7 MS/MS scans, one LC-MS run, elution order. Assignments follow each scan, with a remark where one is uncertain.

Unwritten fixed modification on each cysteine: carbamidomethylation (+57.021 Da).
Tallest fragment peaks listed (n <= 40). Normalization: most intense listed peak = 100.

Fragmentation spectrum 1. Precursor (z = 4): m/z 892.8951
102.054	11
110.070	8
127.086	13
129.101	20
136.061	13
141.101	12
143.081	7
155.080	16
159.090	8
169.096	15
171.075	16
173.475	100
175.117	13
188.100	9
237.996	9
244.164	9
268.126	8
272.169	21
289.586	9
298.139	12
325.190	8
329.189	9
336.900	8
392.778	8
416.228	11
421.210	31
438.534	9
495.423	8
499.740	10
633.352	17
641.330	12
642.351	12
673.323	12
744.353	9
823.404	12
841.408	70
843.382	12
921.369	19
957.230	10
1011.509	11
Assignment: VS[+79.9663]EEAESQQQWDTSKGEQVSQN[+0.9840]GLPAEQGSPR with an M+1 precursor (65%)
Fragment matches:
- 175.12: y(1)
- 272.17: y(2)
- 416.23: y(4)
- 673.32: y(6)
- 744.35: y(7)
- 841.41: y(8)
- 421.21: y(8)^2+
- 1011.51: y(10)
- 823.40: y(8)-H2O
- 169.10: b(2)-H3PO4
- 298.14: b(3)-H3PO4
- 102.05: immonium E
- 159.09: immonium W

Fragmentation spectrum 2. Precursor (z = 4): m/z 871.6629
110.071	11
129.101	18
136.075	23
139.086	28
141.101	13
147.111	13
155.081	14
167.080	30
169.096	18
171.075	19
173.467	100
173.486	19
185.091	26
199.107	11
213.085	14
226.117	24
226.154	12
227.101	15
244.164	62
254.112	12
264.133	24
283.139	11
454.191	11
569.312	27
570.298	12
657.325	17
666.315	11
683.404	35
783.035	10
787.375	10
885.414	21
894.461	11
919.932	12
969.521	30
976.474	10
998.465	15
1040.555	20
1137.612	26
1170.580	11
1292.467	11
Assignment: SPSPPDGS[+79.9663]PAATPEIRVN[+0.9840]HEPEPAGGATPGATLPK (40%); alternatively SPS[+79.9663]PPDGSPAATPEIRVNHEPEPAGGATPGATLPK with an M+1 precursor (5%); alternatively SPSPPDGS[+79.9663]PAATPEIRVNHEPEPAGGATPGATLPK with an M+1 precursor (5%)
Fragment matches (first sequence):
- 147.11: y(1)
- 244.16: y(2)
- 683.40: y(7)
- 969.52: y(11)
- 1040.56: y(12)
- 1137.61: y(13)
- 569.31: y(13)^2+
- 185.09: b(2)
- 129.10: y(1)-H2O
- 226.15: y(2)-H2O
- 167.08: b(2)-H2O
- 254.11: b(3)-H2O
- 226.12: internal PAG
- 283.14: internal PAGG
- 110.07: immonium H

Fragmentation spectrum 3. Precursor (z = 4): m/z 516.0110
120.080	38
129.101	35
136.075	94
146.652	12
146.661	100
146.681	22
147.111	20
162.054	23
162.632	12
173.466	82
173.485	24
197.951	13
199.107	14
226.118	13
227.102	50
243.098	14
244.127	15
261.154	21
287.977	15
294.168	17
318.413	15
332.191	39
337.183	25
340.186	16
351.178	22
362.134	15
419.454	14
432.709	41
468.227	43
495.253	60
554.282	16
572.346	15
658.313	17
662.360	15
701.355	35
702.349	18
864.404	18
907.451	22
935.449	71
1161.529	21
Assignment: KGVDETYAFLTM[+15.9949]TPDINK with an M+2 precursor (45%); alternatively KGVDETYAFLTMTP[+15.9949]DINK with an M+2 precursor (15%)
The peaks do not settle the modification site.
Fragment matches (first sequence):
- 147.11: y(1)
- 261.15: y(2)
- 935.45: y(8)
- 468.23: y(8)^2+
- 864.40: b(8)
- 432.71: b(8)^2+
- 129.10: y(1)-H2O
- 244.13: y(2)-NH3
- 120.08: immonium F
- 136.08: immonium Y

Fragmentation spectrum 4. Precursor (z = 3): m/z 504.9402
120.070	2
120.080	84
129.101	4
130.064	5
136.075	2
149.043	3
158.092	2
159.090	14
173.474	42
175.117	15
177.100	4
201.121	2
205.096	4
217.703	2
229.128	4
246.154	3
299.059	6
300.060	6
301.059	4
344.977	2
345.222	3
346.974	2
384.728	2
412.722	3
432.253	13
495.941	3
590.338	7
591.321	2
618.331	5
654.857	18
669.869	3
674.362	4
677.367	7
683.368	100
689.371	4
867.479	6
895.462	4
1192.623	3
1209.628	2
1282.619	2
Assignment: FGERALKAWSVAR plus a sodium ion in place of a proton (+21.982 Da), site not determined (90%)
Species: Bos taurus
Fragment matches:
- 175.12: y(1)
- 246.15: y(2)
- 345.22: y(3)
- 432.25: y(4)
- 618.33: y(5)
- 689.37: y(6)
- 654.86: y(11)^2+
- 683.37: y(12)^2+
- 205.10: b(2)
- 412.72: b(7)^2+
- 895.46: b(8)
- 158.09: y(1)-NH3
- 229.13: y(2)-NH3
- 674.36: y(12)-H2O^2+
- 177.10: a(2)
- 867.48: a(8)
- 120.08: immonium F
- 159.09: immonium W

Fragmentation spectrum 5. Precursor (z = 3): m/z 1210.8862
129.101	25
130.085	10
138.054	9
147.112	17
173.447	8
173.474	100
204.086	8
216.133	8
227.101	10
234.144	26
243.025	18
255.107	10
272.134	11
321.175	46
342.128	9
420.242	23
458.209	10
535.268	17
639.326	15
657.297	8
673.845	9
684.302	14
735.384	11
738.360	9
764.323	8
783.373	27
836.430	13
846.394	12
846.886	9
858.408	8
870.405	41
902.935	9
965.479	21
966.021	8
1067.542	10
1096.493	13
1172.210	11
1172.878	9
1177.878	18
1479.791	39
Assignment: DRWPEVSPEDTQSLSLSEES[+79.9663]PSKETSLDVSSK with an M+1 precursor (90%)
Calculated mass: 3628.6305 Da | Explained intensity: 63% | Species: Homo sapiens
Fragment matches:
- 147.11: y(1)
- 234.14: y(2)
- 321.18: y(3)
- 420.24: y(4)
- 535.27: y(5)
- 735.38: y(7)
- 836.43: y(8)
- 965.48: y(9)
- 639.33: y(12)^2+
- 272.13: b(2)
- 458.21: b(3)
- 684.30: b(5)
- 783.37: b(6)
- 870.41: b(7)
- 1096.49: b(9)
- 129.10: y(1)-H2O
- 130.09: y(1)-NH3
- 216.13: y(2)-H2O
- 673.85: y(13)-H3PO4^2+
- 738.36: y(14)-H3PO4^2+
- 846.39: y(16)-H3PO4^2+
- 902.94: y(17)-H3PO4^2+
- 255.11: b(2)-NH3
- 1177.88: prec-H3PO4^3+
- 227.10: internal PE
- 342.13: internal PED

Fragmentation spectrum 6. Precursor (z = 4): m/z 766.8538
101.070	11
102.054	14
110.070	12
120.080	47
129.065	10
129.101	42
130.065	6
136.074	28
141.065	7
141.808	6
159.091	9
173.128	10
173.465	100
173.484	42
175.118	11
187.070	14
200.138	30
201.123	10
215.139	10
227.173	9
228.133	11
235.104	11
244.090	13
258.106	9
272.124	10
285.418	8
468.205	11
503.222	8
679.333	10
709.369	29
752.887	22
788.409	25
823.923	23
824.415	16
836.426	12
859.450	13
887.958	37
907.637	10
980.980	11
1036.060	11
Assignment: RLS[+79.9663]LES[+79.9663]EGAGEGAAASPELSALEEAFRR with an M+1 precursor (90%)
Calculated mass: 3062.3747 Da | Explained intensity: 36% | Species: Homo sapiens
Fragment matches:
- 175.12: y(1)
- 709.37: y(12)^2+
- 752.89: y(13)^2+
- 788.41: y(14)^2+
- 823.92: y(15)^2+
- 859.45: y(16)^2+
- 887.96: y(17)^2+
- 980.98: y(19)^2+
- 503.22: b(9)-H3PO4^2+
- 244.09: internal GEG
- 258.11: internal EGA
- 102.05: immonium E
- 120.08: immonium F

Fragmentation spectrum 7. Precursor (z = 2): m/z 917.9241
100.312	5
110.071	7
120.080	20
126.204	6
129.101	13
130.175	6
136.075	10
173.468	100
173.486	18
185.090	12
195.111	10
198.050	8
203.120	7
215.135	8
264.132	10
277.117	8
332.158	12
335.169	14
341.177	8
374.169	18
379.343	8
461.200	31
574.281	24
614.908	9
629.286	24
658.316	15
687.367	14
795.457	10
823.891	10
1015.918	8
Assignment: SPFEIISPPAS[+79.9663]PPEMVG (50%); alternatively SPFEIIS[+79.9663]PPASPPEMVG (30%)
The peaks do not settle the modification site.
Fragment matches (first sequence):
- 629.29: y(6)
- 185.09: b(2)
- 332.16: b(3)
- 461.20: b(4)
- 574.28: b(5)
- 687.37: b(6)
- 374.17: internal PFE
- 120.08: immonium F

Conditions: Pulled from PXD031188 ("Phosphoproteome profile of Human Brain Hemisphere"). Species sampled: Homo sapiens. Phosphoproteome map of neuroanatomical regions of the human brain, comparing left and right hemispheres and regions. Tissue from each region and hemisphere was phospho-enriched and analysed by label-free LC-MS/MS. Tissue lysis with protease/phosphatase inhibitors, DTT/iodoacetamide, trypsin digestion, desalting, TiO2 phosphopeptide enrichment; label-free LC-MS/MS on Orbitrap Fusion, MaxQuant analysis. Conditions of this sample: material: brain, frontal cortex; hemisphere: right; extract: TiO2 phosphopeptide enrichment. Digestion was done with trypsin. The spectra come from Orbitrap Fusion, and fragmentation was by HCD.